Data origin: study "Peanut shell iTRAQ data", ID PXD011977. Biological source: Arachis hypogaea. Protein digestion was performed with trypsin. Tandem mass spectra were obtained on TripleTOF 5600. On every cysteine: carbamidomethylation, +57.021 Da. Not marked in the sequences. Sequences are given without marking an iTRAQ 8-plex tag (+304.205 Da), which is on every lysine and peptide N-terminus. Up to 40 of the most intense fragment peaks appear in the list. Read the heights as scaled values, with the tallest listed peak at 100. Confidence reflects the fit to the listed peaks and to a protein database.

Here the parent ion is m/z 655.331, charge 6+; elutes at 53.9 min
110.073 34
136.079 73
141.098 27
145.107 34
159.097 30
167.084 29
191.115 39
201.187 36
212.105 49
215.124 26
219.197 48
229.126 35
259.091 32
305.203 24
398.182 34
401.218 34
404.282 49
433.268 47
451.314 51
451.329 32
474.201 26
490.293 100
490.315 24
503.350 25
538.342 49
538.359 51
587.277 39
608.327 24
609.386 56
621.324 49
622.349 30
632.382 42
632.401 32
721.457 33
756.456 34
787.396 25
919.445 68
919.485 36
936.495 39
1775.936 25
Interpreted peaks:
b2: 490.293
b6: 919.445
y3: 609.386
y1: 451.314
y2: 538.342
b3: 621.324
b1: 433.268
WLT internal: 401.218
PNW internal: 398.182
y4: 756.456
b5-H2O: 787.396
y3²⁺: 305.203
Possible identities:
#1 QGMPSNPPSTTEIPLPNWLTQEDVAYFASK	fairly high, 90%
Chemical formula: C163[13C]14H272N42[15N]2O54S | Calculated mass: 3926.0022 Da | Share of listed intensity explained: 36% | Bond coverage: 8 of 29 | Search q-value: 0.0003 | Protein match: AB hydrolase-1 domain-containing protein (Ahy_A06g027364, A0A445CNE8) | Organism: Arachis hypogaea | Neutral mass: 3925.942 Da | Residues the ladder does not order: P4-N6, P7-Y26